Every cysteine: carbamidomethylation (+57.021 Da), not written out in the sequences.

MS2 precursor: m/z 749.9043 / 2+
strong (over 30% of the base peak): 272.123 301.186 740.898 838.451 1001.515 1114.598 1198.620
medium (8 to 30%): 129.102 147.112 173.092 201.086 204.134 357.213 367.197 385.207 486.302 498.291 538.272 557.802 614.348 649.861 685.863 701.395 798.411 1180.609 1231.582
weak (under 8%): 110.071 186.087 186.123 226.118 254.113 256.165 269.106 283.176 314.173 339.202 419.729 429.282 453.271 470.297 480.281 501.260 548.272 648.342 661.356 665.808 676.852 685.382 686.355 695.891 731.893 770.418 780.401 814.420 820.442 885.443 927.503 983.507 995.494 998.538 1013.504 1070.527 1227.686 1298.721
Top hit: EAALLYHSQGKPGK - 99%
Mass error: +0.0 ppm
Cleavages seen: 13 of 13
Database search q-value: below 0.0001
Observed mass: 1497.794 Da
Peak assignments: 110.071 -> Imm-H, 129.102 -> y(1)-H2O, 147.112 -> y(1), 173.092 -> a(2), 186.087 -> int. QG, 186.123 -> y(2)-H2O, 201.086 -> b(2), 204.134 -> y(2), 254.113 -> b(3)-H2O, 256.165 -> int. AAL, 272.123 -> b(3), 283.176 -> y(3)-H2O, 301.186 -> y(3), 357.213 -> a(4), 367.197 -> b(4)-H2O, 385.207 -> b(4), 419.729 -> y(8)++, 429.282 -> y(4), 470.297 -> a(5), 480.281 -> b(5)-H2O, 486.302 -> y(5), 498.291 -> b(5), 501.260 -> y(9)++, 557.802 -> y(10)++, 614.348 -> y(11)++, 648.342 -> b(12)++, 649.861 -> y(12)++, 661.356 -> b(6), 676.852 -> b(13)++, 685.382 -> y(13)++, 701.395 -> y(7), 740.898 -> precursor-H2O++, 770.418 -> a(7), 780.401 -> b(7)-H2O, 798.411 -> b(7), 820.442 -> y(8)-H2O, 838.451 -> y(8), 885.443 -> b(8), 983.507 -> y(9)-H2O, 995.494 -> b(9)-H2O, 1001.515 -> y(9), 1013.504 -> b(9), 1070.527 -> b(10), 1114.598 -> y(10), 1180.609 -> b(11)-H2O, 1198.620 -> b(11), 1227.686 -> y(11), 1298.721 -> y(12)

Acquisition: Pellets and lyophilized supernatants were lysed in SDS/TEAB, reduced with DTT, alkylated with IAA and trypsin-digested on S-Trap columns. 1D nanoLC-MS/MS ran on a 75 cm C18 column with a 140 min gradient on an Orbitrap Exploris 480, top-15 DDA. For digestion, trypsin was used. Run on Orbitrap Exploris 480, fragmented with HCD.